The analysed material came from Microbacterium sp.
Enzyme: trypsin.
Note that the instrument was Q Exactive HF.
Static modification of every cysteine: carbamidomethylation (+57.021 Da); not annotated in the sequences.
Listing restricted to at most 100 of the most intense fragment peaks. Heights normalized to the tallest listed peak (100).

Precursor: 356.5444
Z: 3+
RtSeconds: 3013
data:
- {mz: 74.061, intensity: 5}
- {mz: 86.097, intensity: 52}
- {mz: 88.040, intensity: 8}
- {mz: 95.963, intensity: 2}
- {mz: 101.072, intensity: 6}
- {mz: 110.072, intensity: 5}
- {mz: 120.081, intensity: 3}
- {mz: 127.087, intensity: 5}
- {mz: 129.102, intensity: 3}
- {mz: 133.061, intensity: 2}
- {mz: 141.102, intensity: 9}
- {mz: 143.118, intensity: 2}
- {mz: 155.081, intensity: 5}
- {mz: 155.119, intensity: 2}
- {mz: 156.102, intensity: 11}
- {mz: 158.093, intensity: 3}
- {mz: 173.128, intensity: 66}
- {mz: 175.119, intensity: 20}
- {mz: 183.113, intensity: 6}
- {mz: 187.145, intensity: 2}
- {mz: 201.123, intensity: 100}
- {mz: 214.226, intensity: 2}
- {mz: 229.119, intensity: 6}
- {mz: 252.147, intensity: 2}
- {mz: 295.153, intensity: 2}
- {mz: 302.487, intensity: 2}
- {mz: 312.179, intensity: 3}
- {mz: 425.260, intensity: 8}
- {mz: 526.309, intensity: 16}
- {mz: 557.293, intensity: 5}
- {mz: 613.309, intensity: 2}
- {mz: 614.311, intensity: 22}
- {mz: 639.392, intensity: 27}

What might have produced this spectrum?
DITVLTLHR - 0.99

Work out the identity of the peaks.
- immonium T, 74.061
- immonium L/I, 86.097
- a(1), 88.040
- immonium H, 110.072
- y(1)-NH3, 158.093
- y(1), 175.119
- a(2), 201.123
- b(2), 229.119
- y(2)-NH3, 295.153
- y(2), 312.179
- y(3), 425.260
- y(4), 526.309
- y(5), 639.392

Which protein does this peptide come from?
RimK family alpha-L-glutamate ligase (NMQ05_08345, A0ACD4BB04, Microbacterium maritypicum), residues 334 to 342.

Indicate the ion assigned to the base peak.
It is a(2) at m/z 201.123: the first 2 residues (DI), charge 1+, minus CO.

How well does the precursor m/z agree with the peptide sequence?
Expected m/z 356.5451; deviation -2.0 ppm.

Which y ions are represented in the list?
y1, y2, y3, y4 and y5.